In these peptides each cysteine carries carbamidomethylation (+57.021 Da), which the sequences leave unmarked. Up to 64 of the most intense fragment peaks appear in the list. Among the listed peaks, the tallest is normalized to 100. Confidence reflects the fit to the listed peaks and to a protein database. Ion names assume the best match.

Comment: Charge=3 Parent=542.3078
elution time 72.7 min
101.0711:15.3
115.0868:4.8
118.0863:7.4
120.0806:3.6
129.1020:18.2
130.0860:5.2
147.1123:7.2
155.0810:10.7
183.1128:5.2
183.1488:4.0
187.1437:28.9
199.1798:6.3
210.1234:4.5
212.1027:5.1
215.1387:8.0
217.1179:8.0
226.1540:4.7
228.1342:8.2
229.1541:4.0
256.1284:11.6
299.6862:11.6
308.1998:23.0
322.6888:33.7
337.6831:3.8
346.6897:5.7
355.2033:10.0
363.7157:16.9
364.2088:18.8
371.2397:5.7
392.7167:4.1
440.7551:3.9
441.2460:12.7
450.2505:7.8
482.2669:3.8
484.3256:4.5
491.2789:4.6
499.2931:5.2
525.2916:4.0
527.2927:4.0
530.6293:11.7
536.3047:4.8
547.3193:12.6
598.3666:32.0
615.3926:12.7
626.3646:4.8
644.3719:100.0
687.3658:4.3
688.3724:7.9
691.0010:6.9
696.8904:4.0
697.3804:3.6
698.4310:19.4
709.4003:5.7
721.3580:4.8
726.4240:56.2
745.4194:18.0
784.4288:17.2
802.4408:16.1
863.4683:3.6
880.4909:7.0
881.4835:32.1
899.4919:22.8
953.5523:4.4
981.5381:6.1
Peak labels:
118.0863	y1
547.3193	y5
644.3719	y6
322.6888	y6++
745.4194	y7
802.4408	y8
899.4919	y9
450.2505	y9++
215.1387	b2
371.2397	b3
484.3256	b4
598.3666	b5
299.6862	b5++
726.4240	b6
363.7157	b6++
880.4909	b8
440.7551	b8++
981.5381	b9
491.2789	b9++
626.3646	y6-H2O
364.2088	y7-H2O++
784.4288	y8-H2O
392.7167	y8-H2O++
881.4835	y9-H2O
441.2460	y9-H2O++
696.8904	y13-H2O++
697.3804	y13-NH3++
709.4003	b6-NH3
355.2033	b6-NH3++
863.4683	b8-NH3
482.2669	b9-H2O++
187.1437	a2
698.4310	a6
953.5523	a9
536.3047	precursor-H2O+++
155.0810	int PG
228.1342	int LN
256.1284	int PGT
527.2927	int PTRTA
101.0711	imm. Q
Best candidate: TLRLNQPGTPTRTAV - 99%
Modified residues: none
Elemental formula: C69H121N23O22
Theoretical neutral mass: 1623.9057 Da
Matched intensity: 78%
Bonds covered: 10 of 14
From protein: Dual specificity mitogen-activated protein kinase kinase 2 (MAP2K2, P36507)
Location: 386-400
Taxon: Homo sapiens
Precursor neutral mass: 1623.902 Da
Residues whose order the peaks leave open: T1-L2, T11-A14

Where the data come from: The sample was sourced from Homo sapiens. Sample conditions: material: brain; extract: sarkosyl-insoluble fraction; method: label-free LC-MS/MS, Q Exactive Plus. Protease: trypsin. Ions fragmented via HCD.